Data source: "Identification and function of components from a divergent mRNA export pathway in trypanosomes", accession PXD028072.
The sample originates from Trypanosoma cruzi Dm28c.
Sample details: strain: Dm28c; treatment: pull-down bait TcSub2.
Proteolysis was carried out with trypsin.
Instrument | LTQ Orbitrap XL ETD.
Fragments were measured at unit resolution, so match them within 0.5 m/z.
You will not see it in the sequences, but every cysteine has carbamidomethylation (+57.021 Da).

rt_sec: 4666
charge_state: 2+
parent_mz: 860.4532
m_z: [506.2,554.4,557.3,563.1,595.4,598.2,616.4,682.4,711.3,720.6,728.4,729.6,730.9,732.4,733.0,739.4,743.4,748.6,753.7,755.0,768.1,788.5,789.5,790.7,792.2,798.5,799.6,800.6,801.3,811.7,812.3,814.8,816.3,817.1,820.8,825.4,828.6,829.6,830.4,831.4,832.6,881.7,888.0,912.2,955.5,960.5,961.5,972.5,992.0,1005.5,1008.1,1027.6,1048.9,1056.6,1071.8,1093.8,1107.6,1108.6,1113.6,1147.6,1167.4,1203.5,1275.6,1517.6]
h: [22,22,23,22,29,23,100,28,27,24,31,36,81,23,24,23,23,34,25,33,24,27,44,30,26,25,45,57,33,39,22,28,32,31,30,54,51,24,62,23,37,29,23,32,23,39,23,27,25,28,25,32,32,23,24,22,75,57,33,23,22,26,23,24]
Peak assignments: y6 616.4, y7 729.6, y8 800.6, y9 960.5, y10 1107.6, y10^2 554.4, y13^2 739.4, b5-H2O 595.4, b6-NH3 743.4, a6 732.4, y9 iso1 961.5, y10 iso1 1108.6
Putative IDs:
1. ELQELFCALGLELGK (confidence 90%)
PTMs: only the fixed ones; Mass error: +0.3 ppm; Intensity explained: 24%; Backbone bonds with an ion: 6 of 14; Precursor neutral mass: 1718.892 Da